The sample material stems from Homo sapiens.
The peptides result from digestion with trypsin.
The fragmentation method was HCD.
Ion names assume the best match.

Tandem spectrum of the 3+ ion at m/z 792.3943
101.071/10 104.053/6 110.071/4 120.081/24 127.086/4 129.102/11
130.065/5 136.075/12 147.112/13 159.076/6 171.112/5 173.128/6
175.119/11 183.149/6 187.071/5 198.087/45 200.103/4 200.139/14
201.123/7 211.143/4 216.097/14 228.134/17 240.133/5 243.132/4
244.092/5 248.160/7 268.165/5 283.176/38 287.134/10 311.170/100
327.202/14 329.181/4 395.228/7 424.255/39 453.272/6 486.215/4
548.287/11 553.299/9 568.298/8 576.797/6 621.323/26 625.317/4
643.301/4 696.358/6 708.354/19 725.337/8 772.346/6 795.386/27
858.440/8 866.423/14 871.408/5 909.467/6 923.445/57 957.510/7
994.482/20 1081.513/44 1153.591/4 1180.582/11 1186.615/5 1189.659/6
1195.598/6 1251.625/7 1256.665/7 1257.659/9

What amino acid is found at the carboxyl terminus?
Lysine (K).

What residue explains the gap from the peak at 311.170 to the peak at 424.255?
The spacing comes out at 113.085. That corresponds to leucine or isoleucine (L/I), residue mass 113.084.

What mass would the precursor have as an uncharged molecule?
2374.161 Da = 3 × (m/z − 1.00728).

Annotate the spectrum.
147.11 → y1
248.16 → y2
395.23 → y3
621.32 → y5
708.35 → y6
795.39 → y7
866.42 → y8
923.45 → y9
994.48 → y10
1081.51 → y11
1180.58 → y12
1251.63 → y13
198.09 → b2
311.17 → b3
424.26 → b4
553.30 → b5
909.47 → b9
1195.60 → b12
129.10 → y1-18
283.18 → a3
159.08 → int(SA)
171.11 → int(AV)
173.13 → int(LS-28)
183.15 → int(PL-28)
200.10 → int(QA)
201.12 → int(LS)
211.14 → int(PL)
216.10 → int(SQ)
243.13 → int(LE)
244.09 → int(DGA)
287.13 → int(SQA)
329.18 → int(LSQ)
453.27 → int(PLLE)
568.30 → int(PLLED)
625.32 → int(PLLEDG)
101.07 → imm Q
120.08 → imm F

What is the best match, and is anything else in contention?
[Carbamyl]-GPLLEDGALSQAVSAGASSPEFTK
Posterior probability: 99%
Alternatives: none in contention

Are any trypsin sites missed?
Count: 0.

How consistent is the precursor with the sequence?
Theory gives m/z 792.3957; the error is then -1.8 ppm.